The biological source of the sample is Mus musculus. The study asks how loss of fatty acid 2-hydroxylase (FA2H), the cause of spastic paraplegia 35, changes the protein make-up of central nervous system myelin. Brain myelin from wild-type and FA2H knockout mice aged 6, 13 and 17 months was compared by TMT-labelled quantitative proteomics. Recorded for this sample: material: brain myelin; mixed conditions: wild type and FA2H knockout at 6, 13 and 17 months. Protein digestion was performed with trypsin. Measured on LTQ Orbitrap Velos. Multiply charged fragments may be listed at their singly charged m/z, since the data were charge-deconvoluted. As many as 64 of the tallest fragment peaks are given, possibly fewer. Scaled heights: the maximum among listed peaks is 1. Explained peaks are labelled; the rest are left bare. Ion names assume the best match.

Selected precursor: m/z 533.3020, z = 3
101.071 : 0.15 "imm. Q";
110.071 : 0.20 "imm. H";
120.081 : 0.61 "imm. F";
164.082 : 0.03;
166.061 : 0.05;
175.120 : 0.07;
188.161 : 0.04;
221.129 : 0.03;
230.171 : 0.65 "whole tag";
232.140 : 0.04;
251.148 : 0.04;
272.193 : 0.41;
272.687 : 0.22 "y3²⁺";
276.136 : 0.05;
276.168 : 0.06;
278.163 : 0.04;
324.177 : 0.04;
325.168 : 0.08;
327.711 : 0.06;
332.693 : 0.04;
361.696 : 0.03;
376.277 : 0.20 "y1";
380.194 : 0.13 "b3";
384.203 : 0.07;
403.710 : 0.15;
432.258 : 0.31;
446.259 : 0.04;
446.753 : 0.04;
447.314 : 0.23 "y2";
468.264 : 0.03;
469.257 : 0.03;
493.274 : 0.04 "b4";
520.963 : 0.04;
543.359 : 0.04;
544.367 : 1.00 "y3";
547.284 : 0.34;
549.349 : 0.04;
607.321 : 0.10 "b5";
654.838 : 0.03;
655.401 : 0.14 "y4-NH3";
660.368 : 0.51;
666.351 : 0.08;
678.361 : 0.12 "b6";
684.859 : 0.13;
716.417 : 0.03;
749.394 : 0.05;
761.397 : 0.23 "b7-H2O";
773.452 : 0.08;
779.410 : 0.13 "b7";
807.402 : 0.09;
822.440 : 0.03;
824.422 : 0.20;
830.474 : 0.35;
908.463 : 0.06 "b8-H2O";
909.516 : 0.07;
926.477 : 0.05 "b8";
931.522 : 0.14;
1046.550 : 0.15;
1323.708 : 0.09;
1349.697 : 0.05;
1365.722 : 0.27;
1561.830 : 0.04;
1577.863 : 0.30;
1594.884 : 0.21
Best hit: IEHLNATFQPAK(tmt) (confidence 99%)
Chemical formula: C70[13C]4H117N18[15N]O20
Monoisotopic mass: 1596.8827 Da
Mass error: +0.9 ppm
Backbone bonds with an ion: 9 of 11
Protein match: ArfGAP with dual PH domains 1 (Adap1, E9PY16)
Precursor neutral mass: 1596.884 Da